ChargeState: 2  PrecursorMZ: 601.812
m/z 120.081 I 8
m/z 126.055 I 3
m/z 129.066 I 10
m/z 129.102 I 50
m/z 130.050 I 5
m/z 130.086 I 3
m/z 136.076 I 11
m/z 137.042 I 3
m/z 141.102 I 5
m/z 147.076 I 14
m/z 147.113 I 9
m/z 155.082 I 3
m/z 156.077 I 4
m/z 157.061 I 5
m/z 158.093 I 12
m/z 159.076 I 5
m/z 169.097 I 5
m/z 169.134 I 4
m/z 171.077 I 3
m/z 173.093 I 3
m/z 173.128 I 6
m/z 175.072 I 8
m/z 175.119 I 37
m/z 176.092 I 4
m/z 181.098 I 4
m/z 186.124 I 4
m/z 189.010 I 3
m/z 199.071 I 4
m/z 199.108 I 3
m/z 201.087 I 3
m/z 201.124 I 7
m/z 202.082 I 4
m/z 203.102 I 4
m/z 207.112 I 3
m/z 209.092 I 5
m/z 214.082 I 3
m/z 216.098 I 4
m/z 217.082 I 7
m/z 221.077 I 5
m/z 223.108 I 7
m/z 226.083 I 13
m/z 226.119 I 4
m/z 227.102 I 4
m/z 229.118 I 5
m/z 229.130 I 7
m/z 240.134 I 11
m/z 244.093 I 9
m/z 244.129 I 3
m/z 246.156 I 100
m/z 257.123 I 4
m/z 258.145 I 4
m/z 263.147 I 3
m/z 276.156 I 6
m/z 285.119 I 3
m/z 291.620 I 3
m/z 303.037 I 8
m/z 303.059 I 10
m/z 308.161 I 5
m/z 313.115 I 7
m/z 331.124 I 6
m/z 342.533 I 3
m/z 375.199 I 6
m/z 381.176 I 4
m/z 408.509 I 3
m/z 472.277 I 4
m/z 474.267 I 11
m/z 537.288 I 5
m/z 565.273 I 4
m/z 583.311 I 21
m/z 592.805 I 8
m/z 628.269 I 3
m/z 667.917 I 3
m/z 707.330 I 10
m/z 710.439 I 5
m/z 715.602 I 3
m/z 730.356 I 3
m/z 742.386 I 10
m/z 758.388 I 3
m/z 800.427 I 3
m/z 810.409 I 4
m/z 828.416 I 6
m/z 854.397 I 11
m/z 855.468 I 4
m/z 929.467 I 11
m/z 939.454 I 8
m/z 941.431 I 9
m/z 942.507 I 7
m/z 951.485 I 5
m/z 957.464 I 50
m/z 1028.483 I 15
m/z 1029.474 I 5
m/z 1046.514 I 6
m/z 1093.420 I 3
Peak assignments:
158.093 y1-17
173.093 int(EA-28)
173.128 int(SL-28)
175.119 y1
201.087 int(EA)
201.124 int(SL)
202.082 int(NS)
216.098 a2
226.083 b2-18
229.118 int(EV)
229.130 y2-17
244.093 b2
246.156 y2
313.115 b3-18
331.124 b3
375.199 y3
474.267 y4
537.288 y9^2
592.805 prec-18^2
742.386 y6-17
800.427 a7
810.409 b7-18
828.416 b7
855.468 y7-17
929.467 a8
939.454 b8-18
942.507 y8-17
957.464 b8
First choice: ENSLREVEAR
Confidence in the match: 99%
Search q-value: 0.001
Protein: Keratin, type I cytoskeletal 18 (KRT18, P05783)
Taxon: Homo sapiens
Residues whose order the peaks leave open: L4-E6

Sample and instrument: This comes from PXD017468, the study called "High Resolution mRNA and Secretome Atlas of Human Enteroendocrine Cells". The material is from Homo sapiens. Recorded for this sample: material: organoid conditioned medium; treatment: forskolin; dose: 10 µM; time: 24 h secretion after 5 days differentiation; extract: 10 kDa filtrate, endogenous peptides. Enzymatic digestion was performed using trypsin. Instrument: Q Exactive HF; fragmentation: HCD.